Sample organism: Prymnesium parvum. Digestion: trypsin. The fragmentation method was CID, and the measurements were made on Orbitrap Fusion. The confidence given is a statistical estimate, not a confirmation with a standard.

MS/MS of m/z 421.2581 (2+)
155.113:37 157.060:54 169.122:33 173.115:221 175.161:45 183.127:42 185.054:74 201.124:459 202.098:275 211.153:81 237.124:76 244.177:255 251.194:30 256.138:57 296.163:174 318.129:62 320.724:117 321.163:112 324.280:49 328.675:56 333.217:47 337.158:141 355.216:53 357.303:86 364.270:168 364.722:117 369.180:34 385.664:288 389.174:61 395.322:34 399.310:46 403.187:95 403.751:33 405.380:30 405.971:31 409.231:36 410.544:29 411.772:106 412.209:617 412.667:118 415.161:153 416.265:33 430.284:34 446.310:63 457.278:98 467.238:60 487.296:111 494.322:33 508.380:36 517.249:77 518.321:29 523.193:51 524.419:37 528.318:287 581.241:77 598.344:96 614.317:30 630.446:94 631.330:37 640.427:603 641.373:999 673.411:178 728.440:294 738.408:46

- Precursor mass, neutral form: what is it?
  Neutral mass = 2 × (m/z − 1.00728) = 840.502 Da.

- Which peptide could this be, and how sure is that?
  LSLANVPK
Certainty: 99%

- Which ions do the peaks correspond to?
  201.124 [b2] | 256.138 [y5-NH3^2+] | 364.722 [y7^2+] | 457.278 [y4] | 528.318 [y5] | 598.344 [b6] | 728.440 [y7]

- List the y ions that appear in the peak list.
  y4, y5 and y7.

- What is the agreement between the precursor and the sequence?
  Theory gives m/z 421.2607; the error is then -6.2 ppm.